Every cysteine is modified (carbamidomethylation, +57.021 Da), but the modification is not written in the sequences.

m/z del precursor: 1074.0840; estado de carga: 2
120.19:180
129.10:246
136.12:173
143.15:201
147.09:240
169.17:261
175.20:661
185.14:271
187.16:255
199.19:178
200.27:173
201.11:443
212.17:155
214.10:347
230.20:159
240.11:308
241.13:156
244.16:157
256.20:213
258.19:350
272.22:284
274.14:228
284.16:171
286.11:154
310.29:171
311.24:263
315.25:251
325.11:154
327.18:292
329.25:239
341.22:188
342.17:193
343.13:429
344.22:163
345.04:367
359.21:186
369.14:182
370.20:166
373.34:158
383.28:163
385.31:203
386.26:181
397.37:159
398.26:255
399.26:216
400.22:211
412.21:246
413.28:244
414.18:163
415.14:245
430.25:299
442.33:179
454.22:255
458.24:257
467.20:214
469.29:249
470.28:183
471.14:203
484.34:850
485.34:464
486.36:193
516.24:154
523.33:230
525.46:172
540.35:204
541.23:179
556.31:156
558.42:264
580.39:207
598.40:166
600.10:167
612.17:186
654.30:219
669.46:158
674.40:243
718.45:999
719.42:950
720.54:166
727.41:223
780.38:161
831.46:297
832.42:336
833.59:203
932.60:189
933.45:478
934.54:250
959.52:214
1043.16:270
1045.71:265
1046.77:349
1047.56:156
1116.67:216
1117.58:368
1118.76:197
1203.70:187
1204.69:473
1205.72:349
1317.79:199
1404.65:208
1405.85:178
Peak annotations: y1 = 175.20 | y2 = 274.14 | y4 = 484.34 | y6 = 718.45 | y8 = 932.60 | y9 = 1045.71 | y10 = 1116.67 | y11 = 1203.70 | b2 = 143.15 | b3 = 214.10 | b4 = 343.13 | b5 = 471.14 | b6 = 558.42 | b16 2+ = 832.42 | y2-H2O = 256.20 | b4-H2O = 325.11 | b5-NH3 = 454.22 | b6-H2O = 540.35 | b7-NH3 = 727.41 | a4 = 315.25 | y7 or b8 = 831.46
Top candidate: AAAEQSWSLSALTLPHPLVR
How sure: 0.99
Modified residues: none; Molecular formula: C97H155N27O28; Precursor error: -0.0 ppm; Intensity explained: 27%; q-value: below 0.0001; Neutral mass: 2146.153 Da

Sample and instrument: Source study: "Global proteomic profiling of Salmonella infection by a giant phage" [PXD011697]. Recorded for this sample: organism: Salmonella enterica serovar Typhimurium; material: cells; medium: M9CA medium with glucose. The peptides come from proteins digested with trypsin. Instrument | Orbitrap Fusion Lumos. Fragments were measured at unit resolution, so match them within 0.5 m/z.